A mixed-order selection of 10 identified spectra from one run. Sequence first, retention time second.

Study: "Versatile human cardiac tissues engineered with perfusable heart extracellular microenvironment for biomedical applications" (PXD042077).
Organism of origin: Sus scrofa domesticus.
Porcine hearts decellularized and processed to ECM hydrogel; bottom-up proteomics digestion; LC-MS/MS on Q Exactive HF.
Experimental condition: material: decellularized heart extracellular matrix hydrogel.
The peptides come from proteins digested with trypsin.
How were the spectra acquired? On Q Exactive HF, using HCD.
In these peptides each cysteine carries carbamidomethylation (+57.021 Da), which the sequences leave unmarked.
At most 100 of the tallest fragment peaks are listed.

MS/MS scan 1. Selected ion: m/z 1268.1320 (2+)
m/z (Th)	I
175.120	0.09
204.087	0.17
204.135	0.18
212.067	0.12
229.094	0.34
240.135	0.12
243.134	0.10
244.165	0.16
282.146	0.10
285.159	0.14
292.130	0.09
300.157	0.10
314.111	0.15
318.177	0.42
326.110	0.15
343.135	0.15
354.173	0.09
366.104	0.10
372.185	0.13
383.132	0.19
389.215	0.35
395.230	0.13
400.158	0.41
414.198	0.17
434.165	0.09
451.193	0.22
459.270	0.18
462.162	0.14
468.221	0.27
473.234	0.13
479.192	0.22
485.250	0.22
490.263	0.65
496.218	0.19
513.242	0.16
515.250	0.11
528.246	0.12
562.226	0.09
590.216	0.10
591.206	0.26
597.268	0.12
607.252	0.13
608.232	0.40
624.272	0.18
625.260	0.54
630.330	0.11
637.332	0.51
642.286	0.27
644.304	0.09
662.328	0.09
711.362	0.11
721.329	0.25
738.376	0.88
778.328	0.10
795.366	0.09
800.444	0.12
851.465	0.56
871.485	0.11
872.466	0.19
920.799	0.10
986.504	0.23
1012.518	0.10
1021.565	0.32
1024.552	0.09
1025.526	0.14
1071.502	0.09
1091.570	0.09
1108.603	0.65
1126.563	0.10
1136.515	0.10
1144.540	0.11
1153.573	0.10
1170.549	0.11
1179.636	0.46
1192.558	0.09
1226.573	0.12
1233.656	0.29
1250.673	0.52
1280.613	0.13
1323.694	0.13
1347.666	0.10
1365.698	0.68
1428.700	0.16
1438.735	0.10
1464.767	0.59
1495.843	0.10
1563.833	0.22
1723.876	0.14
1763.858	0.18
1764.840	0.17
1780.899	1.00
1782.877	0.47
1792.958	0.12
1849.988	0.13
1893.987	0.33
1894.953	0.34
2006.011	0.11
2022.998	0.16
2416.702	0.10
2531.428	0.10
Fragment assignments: y2 +GK = 204.135, y3 +N = 318.177, y4 +A = 389.215, y5 +T = 490.263, y6 +F = 637.332, y7 +T = 738.376, y8 +L = 851.465, y10 +GL = 1021.565, y11 +S = 1108.603, y12 +A = 1179.636, y13 +A = 1250.673, y14 +D = 1365.698, y15 +V = 1464.767, y16 +V = 1563.833, y17 +C = 1723.876, y18 +G = 1780.899, y19 +I = 1893.987, y20 +E = 2022.998, b2 +NN = 229.094, b3 +N = 343.135, b4 +G = 400.158, b5 +L = 513.242, b6 +E = 642.286, b10 = 1071.502, b11 +V = 1170.549, y4-NH3 = 372.185, y5-NH3 = 473.234, y11-NH3 = 1091.570, y13-NH3 = 1233.656, y18-NH3 = 1763.858, y20-NH3 = 2006.011, b2-NH3 = 212.067, b3-NH3 = 326.110, b4-NH3 = 383.132, b5-NH3 = 496.218, b6-H2O = 624.272, b6-NH3 = 625.260, b8-NH3 = 795.366, a5 = 485.250, LE internal = 243.134, GLE-H2O internal = 282.146, GLE internal = 300.157, NGLE internal = 414.198
Top candidate: NNNGLEIGCVVDAASGLLTFTANGK (99%)
Eluted at 49.2 min

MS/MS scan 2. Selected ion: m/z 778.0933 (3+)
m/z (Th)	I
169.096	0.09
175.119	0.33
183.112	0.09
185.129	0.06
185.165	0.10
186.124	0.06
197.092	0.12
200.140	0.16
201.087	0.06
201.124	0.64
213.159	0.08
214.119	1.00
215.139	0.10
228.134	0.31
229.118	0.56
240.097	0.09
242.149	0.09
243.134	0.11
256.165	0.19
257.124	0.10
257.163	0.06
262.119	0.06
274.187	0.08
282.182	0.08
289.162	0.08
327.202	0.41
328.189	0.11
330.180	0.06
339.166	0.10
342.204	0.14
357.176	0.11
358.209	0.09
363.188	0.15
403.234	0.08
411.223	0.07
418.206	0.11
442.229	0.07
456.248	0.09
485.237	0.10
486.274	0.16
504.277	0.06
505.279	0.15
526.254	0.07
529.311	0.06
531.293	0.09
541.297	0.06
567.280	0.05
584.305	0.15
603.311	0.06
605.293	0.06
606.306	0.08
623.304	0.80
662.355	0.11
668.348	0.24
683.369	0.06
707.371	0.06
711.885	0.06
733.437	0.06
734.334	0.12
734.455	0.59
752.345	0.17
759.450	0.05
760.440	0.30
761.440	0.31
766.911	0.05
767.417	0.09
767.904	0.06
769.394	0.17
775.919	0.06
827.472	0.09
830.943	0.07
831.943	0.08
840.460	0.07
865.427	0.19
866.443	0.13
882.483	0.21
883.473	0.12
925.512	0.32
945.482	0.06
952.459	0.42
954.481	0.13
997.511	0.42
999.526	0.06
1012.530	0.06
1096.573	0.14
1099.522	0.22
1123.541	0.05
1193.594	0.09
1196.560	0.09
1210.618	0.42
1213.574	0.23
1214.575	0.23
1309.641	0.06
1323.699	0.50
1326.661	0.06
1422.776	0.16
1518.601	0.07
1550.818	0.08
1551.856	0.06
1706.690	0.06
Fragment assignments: y1 +R = 175.119, y2 +N = 289.162, y3 +E = 418.206, y4 +I = 531.293, y5 +H = 668.348, y6 +T = 769.394, y7 +L = 882.483, y8 +D = 997.511, y9 +V = 1096.573, y10 +N = 1210.618, y11 +I = 1323.699, y11 2+ = 662.355, y12 +V = 1422.776, y12 2+ = 711.885, y13 +Q = 1550.818, y13 2+ = 775.919, b2 +VN = 214.119, b3 +I = 327.202, b5 +VD = 541.297, y10-NH3 = 1193.594, y13-H2O 2+ = 766.911, y14-H2O 2+ = 830.943, y16-NH3 2+ = 945.482, b2-NH3 = 197.092, a2 = 186.124, IVD internal = 328.189, DLQ internal = 357.176, NIVD internal = 442.229, DLQQ internal = 485.237, y13-H2O 2+ isotope = 767.417
Top candidate: VNIVDLQQVINVDLTHIENR (99%)
Probably mixed in: DLLNFSLEPYSEK (2+, m/z 777.89): b2 = 229.118, b3 = 342.204, y3 = 363.188, b4 = 456.248, y4 = 526.254, b5 = 603.311, y5 = 623.304, y6 = 752.345, y7 = 865.427, y8 = 952.459, y10 = 1213.574, y11 = 1326.661
Eluted at 46.2 min

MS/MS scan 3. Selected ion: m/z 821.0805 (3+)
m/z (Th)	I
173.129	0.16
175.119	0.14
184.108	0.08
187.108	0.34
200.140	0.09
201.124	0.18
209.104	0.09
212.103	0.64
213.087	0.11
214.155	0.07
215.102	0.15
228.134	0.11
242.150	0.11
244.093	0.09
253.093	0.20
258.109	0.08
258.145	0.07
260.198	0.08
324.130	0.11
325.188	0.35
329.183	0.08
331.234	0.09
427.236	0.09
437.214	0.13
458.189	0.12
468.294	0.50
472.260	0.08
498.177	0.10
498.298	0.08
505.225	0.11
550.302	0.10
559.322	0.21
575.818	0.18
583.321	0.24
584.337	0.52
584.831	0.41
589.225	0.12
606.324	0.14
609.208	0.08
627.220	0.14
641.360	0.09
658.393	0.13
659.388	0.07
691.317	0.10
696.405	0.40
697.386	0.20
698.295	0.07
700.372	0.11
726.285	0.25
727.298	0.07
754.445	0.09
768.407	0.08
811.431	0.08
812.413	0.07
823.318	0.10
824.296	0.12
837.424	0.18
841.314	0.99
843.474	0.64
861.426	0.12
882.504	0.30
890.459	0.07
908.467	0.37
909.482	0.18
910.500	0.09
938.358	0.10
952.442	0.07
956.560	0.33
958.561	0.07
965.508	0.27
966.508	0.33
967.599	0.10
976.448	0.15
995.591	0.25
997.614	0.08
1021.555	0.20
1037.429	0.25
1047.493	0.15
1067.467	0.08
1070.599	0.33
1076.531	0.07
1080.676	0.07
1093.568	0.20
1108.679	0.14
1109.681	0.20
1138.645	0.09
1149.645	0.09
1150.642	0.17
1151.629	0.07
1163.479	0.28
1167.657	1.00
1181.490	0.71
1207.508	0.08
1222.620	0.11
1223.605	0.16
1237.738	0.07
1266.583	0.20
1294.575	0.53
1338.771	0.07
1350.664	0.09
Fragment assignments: y2 +LK = 260.198, y3 +A = 331.234, y4 +H = 468.294, y5 +D = 583.321, y6 +L = 696.405, y7 +F = 843.474, y8 +L = 956.560, y9 +N = 1070.599, y10 +P = 1167.657, y10 2+ = 584.337, b2 +DV = 215.102, b4 +EN = 458.189, b5 +M = 589.225, b6 +H = 726.285, b7 +D = 841.314, b9 +PV = 1037.429, b11 +SG = 1181.490, b12 +L = 1294.575, y10-H2O = 1149.645, y10-NH3 2+ = 575.818, b7-NH3 = 824.296, b11-H2O = 1163.479, a2 = 187.108, a6 = 698.295, a12 = 1266.583, PN-CO internal = 184.108, NL-CO internal = 200.140, HA internal = 209.104, PN internal = 212.103, DP internal = 213.087, NL internal = 228.134, EN internal = 244.093, HD internal = 253.093, SGL internal = 258.145, DHA internal = 324.130, LPN internal = 325.188, LDHA internal = 437.214, PNLF internal = 472.260, NMHD internal = 498.177, PNLFLD internal = 700.372
Top candidate: DVENMHDPVSGLPNLFLDHALK (99%)
Eluted at 42.6 min

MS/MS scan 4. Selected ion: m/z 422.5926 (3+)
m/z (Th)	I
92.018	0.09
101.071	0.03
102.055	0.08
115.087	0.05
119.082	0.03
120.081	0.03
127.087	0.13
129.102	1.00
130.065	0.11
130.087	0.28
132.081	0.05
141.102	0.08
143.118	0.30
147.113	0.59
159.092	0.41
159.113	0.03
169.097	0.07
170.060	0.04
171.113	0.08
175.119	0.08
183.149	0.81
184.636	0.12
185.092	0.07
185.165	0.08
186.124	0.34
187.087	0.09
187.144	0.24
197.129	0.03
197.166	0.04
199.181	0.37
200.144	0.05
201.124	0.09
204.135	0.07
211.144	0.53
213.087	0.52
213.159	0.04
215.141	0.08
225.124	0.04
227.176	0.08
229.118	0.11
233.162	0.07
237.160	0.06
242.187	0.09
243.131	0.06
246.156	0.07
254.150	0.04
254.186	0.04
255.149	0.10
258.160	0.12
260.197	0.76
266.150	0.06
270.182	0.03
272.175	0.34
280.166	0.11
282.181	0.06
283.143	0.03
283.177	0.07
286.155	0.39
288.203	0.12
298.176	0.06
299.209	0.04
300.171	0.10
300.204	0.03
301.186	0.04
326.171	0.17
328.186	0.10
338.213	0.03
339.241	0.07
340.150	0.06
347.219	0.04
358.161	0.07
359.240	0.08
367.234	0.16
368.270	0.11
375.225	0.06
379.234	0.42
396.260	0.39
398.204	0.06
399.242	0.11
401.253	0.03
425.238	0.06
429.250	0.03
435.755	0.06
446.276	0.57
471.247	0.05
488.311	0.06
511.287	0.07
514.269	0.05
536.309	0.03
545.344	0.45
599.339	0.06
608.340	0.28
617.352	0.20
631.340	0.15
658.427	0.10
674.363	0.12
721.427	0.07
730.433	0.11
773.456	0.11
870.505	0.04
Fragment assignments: y1 +K = 147.113, y2 +L = 260.197, y3 +W = 446.276, y4 +V = 545.344, y5 +I = 658.427, y6 +D = 773.456, y7 +P = 870.505, y7 2+ = 435.755, b2 +GK = 186.124, b3 +P = 283.177, b4 +I = 396.260, b6 +PD = 608.340, b7 +I = 721.427, y1-H2O = 129.102, y1-NH3 = 130.087, y2-H2O = 242.187, y3-NH3 = 429.250, b2-NH3 = 169.097, b3-NH3 = 266.150, b4-NH3 = 379.234, IPD internal = 326.171, DIV internal = 328.186, KPI internal = 339.241, IVW internal = 399.242, PDIV internal = 425.238, DIVW internal = 514.269, PIPDI internal = 536.309, Imm-W = 159.092
Top candidate: GKPIPDIVWLK (99%)
Eluted at 38.0 min

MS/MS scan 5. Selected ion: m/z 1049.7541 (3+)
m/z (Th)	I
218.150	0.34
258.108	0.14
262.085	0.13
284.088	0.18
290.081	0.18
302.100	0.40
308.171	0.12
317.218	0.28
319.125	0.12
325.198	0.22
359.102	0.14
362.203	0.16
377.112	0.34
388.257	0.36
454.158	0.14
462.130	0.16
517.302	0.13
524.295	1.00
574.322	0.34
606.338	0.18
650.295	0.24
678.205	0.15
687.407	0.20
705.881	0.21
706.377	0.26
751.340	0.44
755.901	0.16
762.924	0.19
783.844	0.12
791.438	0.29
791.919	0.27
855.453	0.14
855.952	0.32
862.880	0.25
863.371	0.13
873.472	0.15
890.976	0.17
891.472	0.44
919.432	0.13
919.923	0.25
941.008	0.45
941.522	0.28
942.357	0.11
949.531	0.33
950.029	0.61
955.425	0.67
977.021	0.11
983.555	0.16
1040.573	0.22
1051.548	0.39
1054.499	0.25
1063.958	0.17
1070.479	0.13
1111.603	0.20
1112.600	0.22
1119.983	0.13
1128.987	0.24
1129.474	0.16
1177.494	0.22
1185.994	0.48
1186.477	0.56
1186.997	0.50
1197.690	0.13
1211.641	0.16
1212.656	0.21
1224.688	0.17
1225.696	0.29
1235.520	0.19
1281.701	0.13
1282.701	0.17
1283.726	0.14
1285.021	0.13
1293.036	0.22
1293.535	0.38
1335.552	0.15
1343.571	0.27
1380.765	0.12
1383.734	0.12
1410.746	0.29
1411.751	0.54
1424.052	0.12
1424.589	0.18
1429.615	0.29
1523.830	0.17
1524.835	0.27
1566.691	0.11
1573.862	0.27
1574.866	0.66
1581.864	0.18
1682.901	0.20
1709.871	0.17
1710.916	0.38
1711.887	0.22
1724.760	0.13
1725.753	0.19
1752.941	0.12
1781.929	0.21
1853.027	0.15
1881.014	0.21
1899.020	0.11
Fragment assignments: y3 +NTK = 362.203, y5 +CQ = 650.295, y6 +T = 751.340, y8 +GF = 955.425, y9 +V = 1054.499, y12 +SCQ = 1429.615, y13 +H = 1566.691, y13 2+ = 783.844, y15 +GT = 1724.760, y15 2+ = 862.880, y16 2+ +L = 919.432, y18 2+ +CE = 1063.958, y20 2+ +DE = 1185.994, y21 2+ +V = 1235.520, y22 2+ +D = 1293.036, y23 2+ +T = 1343.571, b3 +DGE = 302.100, b4 +C = 462.130, b6 +TD = 678.205, y19-NH3 2+ = 1119.983, y20-NH3 2+ = 1177.494, b3-H2O = 284.088, CTD-H2O internal = 359.102, CTD internal = 377.112, y22 2+ isotope = 1293.535, y15 isotope = 1725.753
Top candidate: DGECTDVDECELGTHSCQVGFTCQNTK (99%)
Eluted at 34.6 min

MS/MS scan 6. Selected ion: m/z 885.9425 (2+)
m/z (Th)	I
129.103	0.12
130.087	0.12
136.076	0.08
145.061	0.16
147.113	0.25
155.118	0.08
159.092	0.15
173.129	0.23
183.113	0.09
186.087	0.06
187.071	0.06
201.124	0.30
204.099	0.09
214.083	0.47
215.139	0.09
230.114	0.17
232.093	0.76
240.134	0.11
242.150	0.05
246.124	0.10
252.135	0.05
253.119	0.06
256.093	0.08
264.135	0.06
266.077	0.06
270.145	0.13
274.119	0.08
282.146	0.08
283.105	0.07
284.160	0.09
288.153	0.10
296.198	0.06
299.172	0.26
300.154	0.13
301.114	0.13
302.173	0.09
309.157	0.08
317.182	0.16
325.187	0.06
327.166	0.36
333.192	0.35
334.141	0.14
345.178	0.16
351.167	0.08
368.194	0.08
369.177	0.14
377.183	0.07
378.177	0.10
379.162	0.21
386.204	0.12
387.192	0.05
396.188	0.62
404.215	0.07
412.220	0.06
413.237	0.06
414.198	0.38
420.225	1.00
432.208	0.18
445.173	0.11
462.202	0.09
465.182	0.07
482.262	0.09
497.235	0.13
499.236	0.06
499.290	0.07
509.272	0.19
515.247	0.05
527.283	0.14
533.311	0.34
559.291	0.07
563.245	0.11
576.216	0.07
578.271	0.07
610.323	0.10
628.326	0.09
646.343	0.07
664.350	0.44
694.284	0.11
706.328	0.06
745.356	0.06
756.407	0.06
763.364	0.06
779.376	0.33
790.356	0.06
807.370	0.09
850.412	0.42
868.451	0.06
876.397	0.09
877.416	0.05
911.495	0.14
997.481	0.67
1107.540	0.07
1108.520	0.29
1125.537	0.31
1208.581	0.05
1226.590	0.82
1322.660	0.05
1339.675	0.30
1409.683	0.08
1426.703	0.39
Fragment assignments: y1 +K = 147.113, y2 +W = 333.192, y3 +S = 420.225, y4 +I = 533.311, y5 +M = 664.350, y6 +D = 779.376, y7 +A = 850.412, y8 +F = 997.481, y9 +Q = 1125.537, y10 +T = 1226.590, y11 +L = 1339.675, y12 +S = 1426.703, b2 +SG = 145.061, b3 +S = 232.093, b4 +L = 345.178, b5 +S = 432.208, b7 +LT = 646.343, b11 = 1107.540, y1-H2O = 129.103, y1-NH3 = 130.087, y9-NH3 = 1108.520, y10-H2O = 1208.581, y11-NH3 = 1322.660, y12-NH3 = 1409.683, b3-H2O = 214.083, b4-H2O = 327.166, b5-H2O = 414.198, b6-H2O = 527.283, b7-H2O = 628.326, a3 = 204.099, a4 = 317.182, a5 = 404.215, parent-NH3 2+ = 877.416, SL-CO internal = 173.129, SL-H2O internal = 183.113, AD internal = 187.071, SL internal = 201.124, LT internal = 215.139, TQ internal = 230.114, SW-CO internal = 246.124, SW internal = 274.119, SLT-H2O internal = 284.160, SLT internal = 302.173, FAD internal = 334.141, TQF internal = 377.183, QFAD internal = 462.202, FADM internal = 465.182, Imm-W = 159.092
Top candidate: SGSLSLTQFADMISWK (99%)
Eluted at 47.4 min

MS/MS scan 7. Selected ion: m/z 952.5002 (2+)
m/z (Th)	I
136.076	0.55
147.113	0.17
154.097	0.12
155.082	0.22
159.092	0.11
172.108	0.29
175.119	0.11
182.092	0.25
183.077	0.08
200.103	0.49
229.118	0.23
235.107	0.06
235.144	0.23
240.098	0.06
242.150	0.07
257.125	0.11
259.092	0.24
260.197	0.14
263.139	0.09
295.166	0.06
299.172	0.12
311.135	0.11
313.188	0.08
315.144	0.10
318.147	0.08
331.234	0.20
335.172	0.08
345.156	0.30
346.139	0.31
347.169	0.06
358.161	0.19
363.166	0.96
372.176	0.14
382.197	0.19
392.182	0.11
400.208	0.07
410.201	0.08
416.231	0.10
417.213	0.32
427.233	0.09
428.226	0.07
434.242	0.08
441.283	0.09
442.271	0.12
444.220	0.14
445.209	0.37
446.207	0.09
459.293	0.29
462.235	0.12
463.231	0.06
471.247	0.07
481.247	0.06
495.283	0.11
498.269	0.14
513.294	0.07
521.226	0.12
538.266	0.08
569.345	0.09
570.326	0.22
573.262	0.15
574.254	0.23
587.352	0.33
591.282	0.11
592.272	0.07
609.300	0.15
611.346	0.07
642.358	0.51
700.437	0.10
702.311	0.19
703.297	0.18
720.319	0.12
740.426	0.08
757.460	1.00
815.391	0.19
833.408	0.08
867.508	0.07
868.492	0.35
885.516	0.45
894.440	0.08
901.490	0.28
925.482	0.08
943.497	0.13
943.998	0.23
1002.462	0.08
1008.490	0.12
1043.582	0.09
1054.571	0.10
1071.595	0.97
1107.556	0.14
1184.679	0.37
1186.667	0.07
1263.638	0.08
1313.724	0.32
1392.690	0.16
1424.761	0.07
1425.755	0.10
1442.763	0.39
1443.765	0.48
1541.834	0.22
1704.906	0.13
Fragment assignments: y1 +K = 147.113, y2 +L = 260.197, y3 +A = 331.234, y4 +Q = 459.293, y5 +Q = 587.352, y6 +L = 700.437, y7 +G = 757.460, y8 +Q = 885.516, y9 +W = 1071.595, y10 +L = 1184.679, y11 +E = 1313.724, y12 +E = 1442.763, y13 +V = 1541.834, y14 +Y = 1704.906, b2 +QA = 200.103, b3 +Y = 363.166, b4 +V = 462.235, b5 +E = 591.282, b6 +E = 720.319, b7 +L = 833.408, y4-H2O = 441.283, y4-NH3 = 442.271, y5-NH3 = 570.326, y7-NH3 = 740.426, y8-NH3 = 868.492, y9-NH3 = 1054.571, y12-H2O = 1424.761, b2-H2O = 182.092, b2-NH3 = 183.077, b3-H2O = 345.156, b3-NH3 = 346.139, b4-H2O = 444.220, b4-NH3 = 445.209, b5-H2O = 573.262, b5-NH3 = 574.254, b6-H2O = 702.311, b6-NH3 = 703.297, b7-H2O = 815.391, b8-NH3 = 1002.462, a2 = 172.108, a3 = 335.172, a4 = 434.242, parent-H2O 2+ = 943.497, VE internal = 229.118, AY internal = 235.107, YV-CO internal = 235.144, LQ internal = 242.150, QQ internal = 257.125, EE internal = 259.092, YV internal = 263.139, QGL internal = 299.172, QAL internal = 313.188, WQ internal = 315.144, VEE internal = 358.161, EEL internal = 372.176, YVE internal = 392.182, QGLQ internal = 427.233, VEEL internal = 471.247, YVEE internal = 521.226, Imm-Y = 136.076, Imm-W = 159.092, parent-H2O 2+ isotope = 943.998, y12-H2O isotope = 1425.755, y12 isotope = 1443.765
Top candidate: QAYVEELWQGLQQALK (99%)
Eluted at 49.3 min

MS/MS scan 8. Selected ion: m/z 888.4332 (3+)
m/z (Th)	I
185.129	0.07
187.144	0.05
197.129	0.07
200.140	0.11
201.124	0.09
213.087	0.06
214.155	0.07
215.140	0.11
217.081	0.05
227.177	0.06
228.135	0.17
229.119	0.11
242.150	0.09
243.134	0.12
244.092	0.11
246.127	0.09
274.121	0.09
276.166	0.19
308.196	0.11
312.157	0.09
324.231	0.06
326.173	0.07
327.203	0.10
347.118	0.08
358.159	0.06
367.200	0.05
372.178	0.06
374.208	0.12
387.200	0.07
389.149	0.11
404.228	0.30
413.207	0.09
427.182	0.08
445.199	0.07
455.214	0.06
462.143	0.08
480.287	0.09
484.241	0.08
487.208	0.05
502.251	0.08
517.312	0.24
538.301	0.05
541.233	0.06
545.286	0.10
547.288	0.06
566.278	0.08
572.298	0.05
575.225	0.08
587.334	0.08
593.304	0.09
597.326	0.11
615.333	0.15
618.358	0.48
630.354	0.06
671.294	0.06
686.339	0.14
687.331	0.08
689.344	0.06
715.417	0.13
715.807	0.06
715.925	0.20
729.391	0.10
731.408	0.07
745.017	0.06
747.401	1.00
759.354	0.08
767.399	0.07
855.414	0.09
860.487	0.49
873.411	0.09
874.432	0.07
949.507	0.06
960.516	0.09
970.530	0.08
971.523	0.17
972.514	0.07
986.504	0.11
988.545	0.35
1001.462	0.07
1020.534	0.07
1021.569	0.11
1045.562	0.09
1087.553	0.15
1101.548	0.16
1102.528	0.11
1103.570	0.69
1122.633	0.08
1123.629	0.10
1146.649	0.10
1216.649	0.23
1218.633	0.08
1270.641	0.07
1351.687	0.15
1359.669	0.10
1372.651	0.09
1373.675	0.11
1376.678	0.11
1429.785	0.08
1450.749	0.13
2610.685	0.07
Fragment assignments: y2 +TR = 276.166, y3 +Q = 404.228, y4 +L = 517.312, y5 +T = 618.358, y6 +E = 747.401, y6 2+ = 374.208, y7 +L = 860.487, y8 +Q = 988.545, y9 +D = 1103.570, y10 +L = 1216.649, y11 +C = 1376.678, b2 +LA = 185.129, b5 +SET = 502.251, b6 +L = 615.333, b8 +EE = 873.411, b9 +L = 986.504, b10 +D = 1101.548, y3-NH3 = 387.200, y6-H2O = 729.391, y8-H2O = 970.530, y8-NH3 = 971.523, y11-NH3 = 1359.669, b5-H2O = 484.241, b6-H2O = 597.326, b8-H2O = 855.414, TL-CO internal = 187.144, TL-H2O internal = 197.129, LD-CO internal = 201.124, QL-CO internal = 214.155, TL internal = 215.140, SE internal = 217.081, LD internal = 229.119, QL internal = 242.150, LE internal = 243.134, DQ internal = 244.092, CL-CO internal = 246.127, CL internal = 274.121, WC internal = 347.118, ELD internal = 358.159, LEE internal = 372.178, CLD internal = 389.149, DWC internal = 462.143, LDWC internal = 575.225
Top candidate: LASETLEELDWCLDQLETLQTR (99%)
Eluted at 49.3 min

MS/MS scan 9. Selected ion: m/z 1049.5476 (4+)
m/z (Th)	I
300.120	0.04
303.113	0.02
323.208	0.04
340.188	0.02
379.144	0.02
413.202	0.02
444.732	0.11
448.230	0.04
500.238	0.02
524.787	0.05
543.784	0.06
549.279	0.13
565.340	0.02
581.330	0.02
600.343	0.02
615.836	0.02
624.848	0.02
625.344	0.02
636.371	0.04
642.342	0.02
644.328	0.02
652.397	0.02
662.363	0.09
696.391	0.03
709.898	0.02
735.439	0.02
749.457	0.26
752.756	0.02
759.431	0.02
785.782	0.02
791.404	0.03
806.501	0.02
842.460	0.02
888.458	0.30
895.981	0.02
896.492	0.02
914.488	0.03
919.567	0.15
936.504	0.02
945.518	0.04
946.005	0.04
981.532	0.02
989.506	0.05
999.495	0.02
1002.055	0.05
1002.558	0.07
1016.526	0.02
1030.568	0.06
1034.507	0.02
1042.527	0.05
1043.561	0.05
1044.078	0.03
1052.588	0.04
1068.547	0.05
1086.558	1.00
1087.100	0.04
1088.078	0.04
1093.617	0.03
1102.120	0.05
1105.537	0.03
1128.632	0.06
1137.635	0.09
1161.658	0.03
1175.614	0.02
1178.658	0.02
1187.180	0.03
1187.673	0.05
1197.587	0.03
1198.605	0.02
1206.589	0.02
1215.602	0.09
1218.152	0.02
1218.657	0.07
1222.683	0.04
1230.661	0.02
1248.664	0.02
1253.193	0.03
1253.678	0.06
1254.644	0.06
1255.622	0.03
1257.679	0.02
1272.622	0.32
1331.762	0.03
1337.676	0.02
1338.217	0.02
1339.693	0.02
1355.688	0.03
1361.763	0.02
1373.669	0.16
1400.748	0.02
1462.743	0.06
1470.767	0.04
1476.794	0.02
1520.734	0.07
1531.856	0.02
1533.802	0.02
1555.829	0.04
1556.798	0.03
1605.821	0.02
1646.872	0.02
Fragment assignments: y3 +WSR = 448.230, y4 +T = 549.279, y5 +I = 662.363, y6 +E = 791.404, y7 +P = 888.458, y7 2+ = 444.732, y8 +T = 989.506, y9 +P = 1086.558, y9 2+ = 543.784, y10 +E = 1215.602, y11 +G = 1272.622, y12 +T = 1373.669, y13 +F = 1520.734, b7 = 735.439, b9 +AL = 919.567, b13 = 1331.762, b14 2+ +S = 709.898, b20 2+ = 1030.568, b21 2+ +L = 1087.100, b22 2+ +T = 1137.635, b23 2+ +V = 1187.180, b24 2+ +A = 1222.683, b26 2+ +CA = 1338.217, y9-H2O = 1068.547, y10-H2O = 1197.587, b22-H2O 2+ = 1128.632, b23-NH3 2+ = 1178.658, PSD internal = 300.120, ACA internal = 303.113, PPK internal = 323.208, PEI internal = 340.188, CAF internal = 379.144, LPSD internal = 413.202, PSDIS internal = 500.238, PPKIEA internal = 636.371, b23 2+ isotope = 1187.673
Top candidate: GIPPKIEALPSDISIDEGKVLTVACAFTGEPTPEITWSR (99%)
Eluted at 45.7 min

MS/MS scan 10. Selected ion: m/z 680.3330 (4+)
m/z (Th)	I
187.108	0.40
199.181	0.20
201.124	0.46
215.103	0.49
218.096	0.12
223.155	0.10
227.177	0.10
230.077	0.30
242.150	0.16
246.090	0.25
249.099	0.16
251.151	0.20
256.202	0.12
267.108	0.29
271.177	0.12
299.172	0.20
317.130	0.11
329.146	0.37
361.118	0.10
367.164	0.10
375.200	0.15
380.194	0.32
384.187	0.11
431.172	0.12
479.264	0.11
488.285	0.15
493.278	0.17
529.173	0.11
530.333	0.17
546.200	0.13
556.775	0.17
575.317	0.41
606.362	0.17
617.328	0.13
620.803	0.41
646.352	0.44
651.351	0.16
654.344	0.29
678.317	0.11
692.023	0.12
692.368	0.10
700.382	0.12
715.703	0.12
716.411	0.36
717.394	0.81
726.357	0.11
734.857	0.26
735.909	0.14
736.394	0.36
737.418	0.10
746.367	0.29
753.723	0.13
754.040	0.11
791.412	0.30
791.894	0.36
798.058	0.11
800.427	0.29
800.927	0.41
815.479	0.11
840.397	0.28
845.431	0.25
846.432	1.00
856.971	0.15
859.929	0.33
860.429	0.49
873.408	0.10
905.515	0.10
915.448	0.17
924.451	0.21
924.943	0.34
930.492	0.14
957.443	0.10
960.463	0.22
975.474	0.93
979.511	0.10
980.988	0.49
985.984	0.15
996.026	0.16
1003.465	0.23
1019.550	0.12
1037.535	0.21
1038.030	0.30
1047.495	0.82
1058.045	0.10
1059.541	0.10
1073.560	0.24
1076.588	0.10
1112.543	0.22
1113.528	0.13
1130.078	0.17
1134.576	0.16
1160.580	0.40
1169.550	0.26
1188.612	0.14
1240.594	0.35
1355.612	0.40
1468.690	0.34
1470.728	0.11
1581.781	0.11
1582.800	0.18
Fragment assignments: y3 +AER = 375.200, y4 +I = 488.285, y5 +S = 575.317, y6 +A = 646.352, y7 +A = 717.394, y8 +E = 846.432, y9 +E = 975.474, y10 +H = 1112.543, y10 2+ = 556.775, y11 +G = 1169.550, y12 +A = 1240.594, y12 2+ = 620.803, y13 +D = 1355.612, y13 2+ = 678.317, y14 +I = 1468.690, y14 2+ = 734.857, y15 +L = 1581.781, y15 2+ = 791.412, y16 2+ +H = 859.929, y17 2+ +E = 924.451, y18 2+ +I = 980.988, y19 2+ +L = 1037.535, y19 3+ = 692.023, y20 3+ +A = 715.703, y21 2+ +N = 1130.078, y21 3+ = 753.723, b2 +VD = 215.103, b3 +N = 329.146, y17-H2O 2+ = 915.448, a2 = 187.108, LI-CO internal = 199.181, SI internal = 201.124, NM-CO internal = 218.096, HL-CO internal = 223.155, LI internal = 227.177, DN internal = 230.077, NM internal = 246.090, EH-H2O internal = 249.099, HL internal = 251.151, EH internal = 267.108, NAL internal = 299.172, MNA internal = 317.130, DNM internal = 361.118, IEH internal = 380.194, NMNA internal = 431.172, HLID internal = 479.264, LIEH internal = 493.278, y16 2+ isotope = 860.429, y19 2+ isotope = 1038.030
Top candidate: VDNMNALIEHLIDAGHEEAASIAER (99%)
Eluted at 45.9 min